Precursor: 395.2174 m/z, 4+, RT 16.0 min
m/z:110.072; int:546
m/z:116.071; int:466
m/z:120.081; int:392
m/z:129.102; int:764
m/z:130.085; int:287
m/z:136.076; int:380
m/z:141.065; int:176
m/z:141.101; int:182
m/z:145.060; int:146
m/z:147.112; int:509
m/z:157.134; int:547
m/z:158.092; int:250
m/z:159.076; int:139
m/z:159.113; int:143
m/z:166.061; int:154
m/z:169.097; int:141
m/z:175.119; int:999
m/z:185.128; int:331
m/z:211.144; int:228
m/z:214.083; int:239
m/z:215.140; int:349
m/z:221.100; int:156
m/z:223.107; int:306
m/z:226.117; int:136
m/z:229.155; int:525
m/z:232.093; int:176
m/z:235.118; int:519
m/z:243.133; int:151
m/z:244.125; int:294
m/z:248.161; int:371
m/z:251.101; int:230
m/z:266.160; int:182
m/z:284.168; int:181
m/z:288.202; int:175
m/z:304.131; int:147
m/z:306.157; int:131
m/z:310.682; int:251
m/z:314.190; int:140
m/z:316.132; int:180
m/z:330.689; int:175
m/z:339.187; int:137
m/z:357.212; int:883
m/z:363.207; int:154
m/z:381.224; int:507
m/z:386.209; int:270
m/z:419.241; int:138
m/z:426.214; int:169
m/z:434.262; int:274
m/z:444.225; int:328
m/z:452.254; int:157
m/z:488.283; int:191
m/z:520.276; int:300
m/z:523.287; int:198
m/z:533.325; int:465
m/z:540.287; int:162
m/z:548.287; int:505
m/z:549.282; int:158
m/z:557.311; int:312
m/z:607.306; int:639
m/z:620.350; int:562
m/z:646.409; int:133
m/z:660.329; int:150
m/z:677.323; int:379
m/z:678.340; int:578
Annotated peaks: y1 +K (147.112), y2 +H (284.168), y3 +P (381.224), y4 +A (452.254), y6 +PA (620.350), y6^2 (310.682), b4 (444.225), b5 +L (557.311), y1-18 (129.102), y1-17 (130.085), y2-18 (266.160), b3-18 (339.187), b4-18 (426.214), b5-17 (540.287), internal-SGS-18 (214.083), internal-SGS (232.093), internal-APH (306.157), internal-PMS (316.132), imm H (110.072)
Sequence: KPMSLASGSVPAAPHK
Match probability: 90%
Modified residues: none | Calculated monoisotopic mass: 1576.8395 Da | Intensity explained: 30% | Cleavages seen: 7 of 15 | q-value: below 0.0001 | Source protein: Microtubule-associated protein 4 (Map4, P27546) | Position in protein: 710-725 | Neutral mass: 1576.840 Da

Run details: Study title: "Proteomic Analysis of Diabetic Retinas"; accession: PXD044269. Source species: Mus musculus. Conditions of this sample: strain: C57BL/6J; material: retina; extract: global proteome (no glycan enrichment). The digest was prepared with trypsin. Recorded with HCD fragmentation (instrument: LTQ Orbitrap Velos).